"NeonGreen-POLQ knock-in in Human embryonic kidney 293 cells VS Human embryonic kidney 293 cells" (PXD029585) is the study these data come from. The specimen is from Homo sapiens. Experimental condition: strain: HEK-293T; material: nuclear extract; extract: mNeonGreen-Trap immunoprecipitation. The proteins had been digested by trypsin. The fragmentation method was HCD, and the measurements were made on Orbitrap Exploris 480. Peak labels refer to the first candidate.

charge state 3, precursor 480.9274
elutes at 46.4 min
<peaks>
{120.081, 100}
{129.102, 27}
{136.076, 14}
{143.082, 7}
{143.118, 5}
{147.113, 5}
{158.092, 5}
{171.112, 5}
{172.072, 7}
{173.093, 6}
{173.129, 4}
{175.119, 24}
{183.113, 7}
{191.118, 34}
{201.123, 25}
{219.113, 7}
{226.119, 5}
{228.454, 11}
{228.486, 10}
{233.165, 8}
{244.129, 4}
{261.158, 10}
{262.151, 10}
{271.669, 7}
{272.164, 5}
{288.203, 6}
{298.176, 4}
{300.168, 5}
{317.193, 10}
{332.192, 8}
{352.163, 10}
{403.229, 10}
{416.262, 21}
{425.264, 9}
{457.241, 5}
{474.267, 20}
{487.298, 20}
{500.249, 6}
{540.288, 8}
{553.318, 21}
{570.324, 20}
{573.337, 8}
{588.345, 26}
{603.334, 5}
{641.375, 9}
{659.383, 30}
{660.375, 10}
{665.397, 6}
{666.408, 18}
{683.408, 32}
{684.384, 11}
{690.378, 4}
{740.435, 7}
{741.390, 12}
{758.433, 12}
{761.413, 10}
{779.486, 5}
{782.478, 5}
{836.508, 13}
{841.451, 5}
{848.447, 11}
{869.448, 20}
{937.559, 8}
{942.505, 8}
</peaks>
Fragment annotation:
175.119	y1
288.203	y2
425.264	y3
553.318	y4
666.408	y5
779.486	y6
836.508	y7
937.559	y8
219.113	b2
158.092	y1-NH3
603.334	y11-NH3²⁺
191.118	a2
120.081	Imm-F
Proposed sequence: AFNGNTGLIQHLR
Chance of being right: 99%
Not ruled out: none in contention
Elemental formula: C63H101N21O18
Mass error: -2.1 ppm
Backbone bonds with an ion: 9 of 12
Taxon: Homo sapiens
Neutral mass: 1439.760 Da
Residues the ladder does not order: A1-F2, N3-N5
Apparently also in the isolation window: SGKSPILVATAVAAR, 3+, precursor 480.96. Ions: y3 317.193, y4 416.262, b5 457.241, y5 487.298, b6 570.324, y6 588.345, y7 659.383, b7 683.408, b8 782.478